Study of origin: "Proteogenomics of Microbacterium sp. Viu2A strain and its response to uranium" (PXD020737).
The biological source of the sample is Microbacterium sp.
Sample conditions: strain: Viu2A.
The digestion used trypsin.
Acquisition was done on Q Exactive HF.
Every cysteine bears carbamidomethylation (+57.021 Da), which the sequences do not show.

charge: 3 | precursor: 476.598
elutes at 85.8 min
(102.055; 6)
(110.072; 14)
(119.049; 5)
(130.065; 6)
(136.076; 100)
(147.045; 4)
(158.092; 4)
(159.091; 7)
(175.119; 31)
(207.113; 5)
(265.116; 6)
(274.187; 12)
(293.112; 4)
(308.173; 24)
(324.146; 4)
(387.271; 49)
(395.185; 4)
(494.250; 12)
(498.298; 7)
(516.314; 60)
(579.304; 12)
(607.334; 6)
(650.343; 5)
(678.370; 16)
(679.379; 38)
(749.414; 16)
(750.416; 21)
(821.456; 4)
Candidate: VAHWLAAYELVR [0.99]
Mods: none
Elemental formula: C68H102N18O16
Theoretical neutral mass: 1426.7721 Da
Matched intensity: 92%
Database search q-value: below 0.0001
Neutral mass: 1426.772 Da
Identified fragments: {"imm(E)": 102.06, "imm(H)": 110.07, "imm(Y)": 136.08, "y1-NH3": 158.09, "imm(W)": 159.09, "y1": 175.12, "YE-CO internal": 265.12, "y2": 274.19, "YE internal": 293.11, "b3": 308.17, "HW internal": 324.15, "y3": 387.27, "AHW internal": 395.19, "b4": 494.25, "y4-H2O": 498.30, "y4": 516.31, "b5": 607.33, "b6": 678.37, "y5": 679.38, "b7": 749.41, "y6": 750.42, "y7": 821.46}